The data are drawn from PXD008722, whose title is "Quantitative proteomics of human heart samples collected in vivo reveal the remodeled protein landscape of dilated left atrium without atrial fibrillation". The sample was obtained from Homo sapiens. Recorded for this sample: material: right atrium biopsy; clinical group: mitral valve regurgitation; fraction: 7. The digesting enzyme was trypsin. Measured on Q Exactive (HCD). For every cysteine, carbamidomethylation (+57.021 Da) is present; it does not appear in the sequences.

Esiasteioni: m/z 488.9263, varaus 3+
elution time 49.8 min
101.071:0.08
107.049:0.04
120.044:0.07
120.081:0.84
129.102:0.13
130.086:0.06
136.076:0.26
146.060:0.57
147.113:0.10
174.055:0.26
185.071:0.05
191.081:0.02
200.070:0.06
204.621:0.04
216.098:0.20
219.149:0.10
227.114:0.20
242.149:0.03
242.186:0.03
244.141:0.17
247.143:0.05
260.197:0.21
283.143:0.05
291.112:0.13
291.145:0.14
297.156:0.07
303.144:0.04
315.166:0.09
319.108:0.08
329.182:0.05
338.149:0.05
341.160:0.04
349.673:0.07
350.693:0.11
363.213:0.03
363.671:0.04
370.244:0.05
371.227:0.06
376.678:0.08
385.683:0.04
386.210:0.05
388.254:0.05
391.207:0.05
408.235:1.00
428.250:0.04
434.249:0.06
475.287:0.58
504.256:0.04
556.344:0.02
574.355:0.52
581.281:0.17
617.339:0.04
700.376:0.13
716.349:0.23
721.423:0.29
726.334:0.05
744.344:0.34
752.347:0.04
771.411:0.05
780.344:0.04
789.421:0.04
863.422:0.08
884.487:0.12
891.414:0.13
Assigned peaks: Imm-Q = 101.07 | Imm-F = 120.08 | y1-H2O = 129.10 | y1-NH3 = 130.09 | Imm-Y = 136.08 | y1 = 147.11 | int SQ = 216.10 | int FV-CO = 219.15 | b2-NH3 = 227.11 | int QL = 242.15 | y2-H2O = 242.19 | b2 = 244.14 | int FV = 247.14 | y2 = 260.20 | b4²⁺ = 291.15 | int VSQ-H2O = 297.16 | int VSQ = 315.17 | int SQL = 329.18 | int FW(+3.99) = 338.15 | a3 = 363.21 | b5-H2O²⁺ = 363.67 | y3-H2O = 370.24 | y3-NH3 = 371.23 | y3 = 388.25 | b3 = 391.21 | int VSQL = 428.25 | y4 = 475.29 | y5-H2O = 556.34 | y5 = 574.36 | b4 = 581.28 | a5 = 716.35 | y6 = 721.42 | b5-H2O = 726.33 | b5 = 744.34 | a6 = 863.42 | y7 = 884.49 | b6 = 891.41
Ranked matches:
  SRFW(+3.99)YFVSQLK (prob. 0.90)
Modified residues: oxidation to kynurenine on W4 | Monoisotopic mass: 1463.7561 Da | Error: +0.6 ppm | Intensity explained: 64% | Bonds covered: 9 of 10 | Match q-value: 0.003 | Source protein: Large ribosomal subunit protein eL20 (RPL18A, Q02543) | Order not shown by the fragments: S1-R2